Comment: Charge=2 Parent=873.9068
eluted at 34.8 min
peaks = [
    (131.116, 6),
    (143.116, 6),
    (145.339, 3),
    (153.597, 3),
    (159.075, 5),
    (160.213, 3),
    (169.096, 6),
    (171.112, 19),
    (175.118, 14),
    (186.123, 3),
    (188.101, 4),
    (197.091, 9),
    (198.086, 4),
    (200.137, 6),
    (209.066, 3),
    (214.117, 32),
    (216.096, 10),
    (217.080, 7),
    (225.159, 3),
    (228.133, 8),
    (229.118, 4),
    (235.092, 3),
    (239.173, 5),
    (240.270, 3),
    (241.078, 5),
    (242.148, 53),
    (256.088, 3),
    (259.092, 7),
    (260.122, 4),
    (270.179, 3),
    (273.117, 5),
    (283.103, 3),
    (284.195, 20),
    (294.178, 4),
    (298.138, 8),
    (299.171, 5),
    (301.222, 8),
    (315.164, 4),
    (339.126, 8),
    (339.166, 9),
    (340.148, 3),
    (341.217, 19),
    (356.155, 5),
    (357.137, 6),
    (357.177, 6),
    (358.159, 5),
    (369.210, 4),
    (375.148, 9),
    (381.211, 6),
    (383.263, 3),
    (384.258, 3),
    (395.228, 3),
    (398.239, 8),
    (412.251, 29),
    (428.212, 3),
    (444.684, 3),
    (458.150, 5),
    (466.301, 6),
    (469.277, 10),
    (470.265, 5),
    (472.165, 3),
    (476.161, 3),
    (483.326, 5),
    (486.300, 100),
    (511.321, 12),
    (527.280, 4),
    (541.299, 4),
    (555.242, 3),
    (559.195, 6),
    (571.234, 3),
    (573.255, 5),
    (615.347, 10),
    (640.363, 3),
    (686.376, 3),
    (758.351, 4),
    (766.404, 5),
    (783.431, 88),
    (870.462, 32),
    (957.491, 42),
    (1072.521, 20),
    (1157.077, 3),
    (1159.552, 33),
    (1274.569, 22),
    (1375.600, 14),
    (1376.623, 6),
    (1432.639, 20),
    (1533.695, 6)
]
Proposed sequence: VNTGTDSDSSPAEPTLR
Estimated confidence: 0.99
Chemical formula: C70H115N21O31
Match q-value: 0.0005
Measured neutral mass: 1745.799 Da
Order not fixed by the main ion series: V1-N2, G4-T5, P14-L16
Interpreted peaks: 159.075 (internal TG) | 169.096 (internal PA) | 175.118 (y1+) | 186.123 (a2+) | 188.101 (internal NT-CO) | 197.091 (b2-NH3+) | 198.086 (internal NT-H2O) | 214.117 (b2+) | 216.096 (internal NT) | 217.080 (internal TD) | 260.122 (internal TGT) | 273.117 (internal NTG) | 298.138 (b3-NH3+) | 315.164 (b3+) | 375.148 (internal TGTD) | 469.277 (y4-NH3+) | 486.300 (y4+) | 571.234 (b6-NH3+) | 615.347 (y5+) | 686.376 (y6+) | 758.351 (y15-H2O++) | 766.404 (y7-NH3+) | 783.431 (y7+) | 870.462 (y8+) | 957.491 (y9+) | 1072.521 (y10+) | 1159.552 (y11+) | 1274.569 (y12+) | 1432.639 (y14+) | 1533.695 (y15+)

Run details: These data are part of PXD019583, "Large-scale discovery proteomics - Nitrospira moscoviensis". organism=Nitrospira moscoviensis. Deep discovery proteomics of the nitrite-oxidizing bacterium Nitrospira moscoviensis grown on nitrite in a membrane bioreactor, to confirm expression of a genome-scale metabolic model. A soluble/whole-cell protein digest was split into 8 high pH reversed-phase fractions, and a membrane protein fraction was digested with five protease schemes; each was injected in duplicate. Experimental condition: run type: fraction series; strain: M-1; genome: NZ_CP011801.1; material: cells; medium: NOB mineral salts medium with nitrite; setting: membrane bioreactor, steady state; extract: soluble protein fraction, high pH reversed-phase fractionated; fraction: high pH fraction 1. The proteins had been digested by trypsin. Acquisition instrument: Q Exactive.